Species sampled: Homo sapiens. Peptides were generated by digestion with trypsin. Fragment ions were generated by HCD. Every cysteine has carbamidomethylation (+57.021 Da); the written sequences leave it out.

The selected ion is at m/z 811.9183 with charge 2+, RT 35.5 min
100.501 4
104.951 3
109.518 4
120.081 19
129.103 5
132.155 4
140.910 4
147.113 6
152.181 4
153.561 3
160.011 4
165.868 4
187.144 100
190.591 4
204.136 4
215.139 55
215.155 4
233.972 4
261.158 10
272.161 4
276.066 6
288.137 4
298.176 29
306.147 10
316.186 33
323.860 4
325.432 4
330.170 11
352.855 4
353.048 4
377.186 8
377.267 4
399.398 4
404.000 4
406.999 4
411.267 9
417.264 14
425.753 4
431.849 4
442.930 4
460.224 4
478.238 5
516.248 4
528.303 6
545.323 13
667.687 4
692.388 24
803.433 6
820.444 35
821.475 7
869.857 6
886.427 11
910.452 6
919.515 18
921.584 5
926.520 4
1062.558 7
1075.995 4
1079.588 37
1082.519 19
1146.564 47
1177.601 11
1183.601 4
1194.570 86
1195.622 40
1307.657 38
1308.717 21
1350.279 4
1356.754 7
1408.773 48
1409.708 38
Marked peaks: 120.081 (immonium F), 129.103 (y1-H2O), 147.113 (y1), 187.144 (a2), 204.136 (y2), 215.139 (b2), 261.158 (y3), 276.066 (internal-DC), 298.176 (b3-H2O), 316.186 (b3), 411.267 (b4-H2O), 417.264 (y4), 545.323 (y5), 692.388 (y6), 820.444 (y7), 919.515 (y8), 1194.570 (y10), 1307.657 (y11)
Possible sequences: {"TLTIDCVQFQRGGK": "99%"}
Modified residues: only the fixed ones; Chemical formula: C69H115N21O22S; Organism: Homo sapiens; Stretches of unproven order: T1-L2, D5-C6